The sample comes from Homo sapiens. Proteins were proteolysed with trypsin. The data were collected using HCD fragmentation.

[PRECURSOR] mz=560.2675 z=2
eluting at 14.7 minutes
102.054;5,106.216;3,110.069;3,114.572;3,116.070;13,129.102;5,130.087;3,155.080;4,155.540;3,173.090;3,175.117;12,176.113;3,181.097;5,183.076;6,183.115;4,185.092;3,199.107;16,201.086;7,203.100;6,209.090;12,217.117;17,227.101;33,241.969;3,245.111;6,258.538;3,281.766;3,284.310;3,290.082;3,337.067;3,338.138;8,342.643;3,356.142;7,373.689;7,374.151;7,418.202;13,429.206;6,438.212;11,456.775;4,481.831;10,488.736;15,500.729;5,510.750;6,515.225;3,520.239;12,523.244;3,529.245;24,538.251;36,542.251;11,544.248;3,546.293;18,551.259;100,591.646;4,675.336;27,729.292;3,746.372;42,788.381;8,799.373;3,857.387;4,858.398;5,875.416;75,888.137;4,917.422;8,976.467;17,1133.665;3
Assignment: [+42.0106]-TTEAEKNER
Conf.: 0.99
Molecular formula: C44H74N14O20 | Precursor mass error: +0.1 ppm | Intensity explained: 64% | Stretches of unproven order: N7-E8
Explained peaks: {"175.12": "y1+", "418.20": "y3+", "546.29": "y4+", "675.34": "y5+", "746.37": "y6+", "373.69": "y6++", "875.42": "y7+", "438.21": "y7++", "976.47": "y8+", "488.74": "y8++", "245.11": "b2+", "374.15": "b3+", "858.40": "y7-NH3+", "429.21": "y7-H2O++", "227.10": "b2-H2O+", "356.14": "b3-H2O+", "116.07": "a1+", "217.12": "a2+", "551.26": "parent-H2O++", "173.09": "int. EA-CO", "183.08": "int. EA-H2O", "201.09": "int. EA", "102.05": "Imm-E"}